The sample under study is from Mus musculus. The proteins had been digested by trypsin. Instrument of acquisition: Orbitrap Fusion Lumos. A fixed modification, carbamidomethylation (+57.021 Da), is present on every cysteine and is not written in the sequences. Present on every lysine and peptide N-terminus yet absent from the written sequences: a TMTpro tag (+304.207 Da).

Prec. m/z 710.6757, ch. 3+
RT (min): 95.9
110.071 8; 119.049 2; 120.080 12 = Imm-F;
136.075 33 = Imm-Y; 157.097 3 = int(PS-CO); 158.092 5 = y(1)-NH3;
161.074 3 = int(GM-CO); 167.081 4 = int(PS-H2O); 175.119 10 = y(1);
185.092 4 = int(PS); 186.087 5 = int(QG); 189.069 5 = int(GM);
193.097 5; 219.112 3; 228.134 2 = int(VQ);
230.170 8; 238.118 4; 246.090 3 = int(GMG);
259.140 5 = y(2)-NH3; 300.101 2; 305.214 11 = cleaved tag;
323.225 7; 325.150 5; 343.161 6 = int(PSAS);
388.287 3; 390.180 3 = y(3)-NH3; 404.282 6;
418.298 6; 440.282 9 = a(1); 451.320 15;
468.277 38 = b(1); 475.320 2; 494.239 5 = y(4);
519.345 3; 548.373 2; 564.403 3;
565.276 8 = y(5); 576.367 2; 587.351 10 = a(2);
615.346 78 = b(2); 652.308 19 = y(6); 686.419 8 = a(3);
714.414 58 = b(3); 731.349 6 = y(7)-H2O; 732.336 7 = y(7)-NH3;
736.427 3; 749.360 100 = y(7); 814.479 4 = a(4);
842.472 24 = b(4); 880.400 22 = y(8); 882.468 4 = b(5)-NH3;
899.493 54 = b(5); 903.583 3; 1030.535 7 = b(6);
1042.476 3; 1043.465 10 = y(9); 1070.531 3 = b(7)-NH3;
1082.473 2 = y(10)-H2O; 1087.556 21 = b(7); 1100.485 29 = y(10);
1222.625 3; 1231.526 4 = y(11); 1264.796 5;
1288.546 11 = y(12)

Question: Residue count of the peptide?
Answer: Residue count: 16.

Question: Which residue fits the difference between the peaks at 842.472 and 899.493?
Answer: Peak-to-peak difference 57.021; matches glycine (G), residue mass 57.021.

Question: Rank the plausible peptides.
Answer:
- YFVQGMGYMPSASMTR (prob. 0.99)

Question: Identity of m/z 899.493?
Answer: mz=899.493; ion=b(5); description=the first 5 residues (YFVQG), charge 1+

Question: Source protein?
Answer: Protein NDRG1 (Ndrg1, Q62433), residues 307 to 322.

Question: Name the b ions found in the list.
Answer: b1, b2, b3, b4, b5, b6 and b7.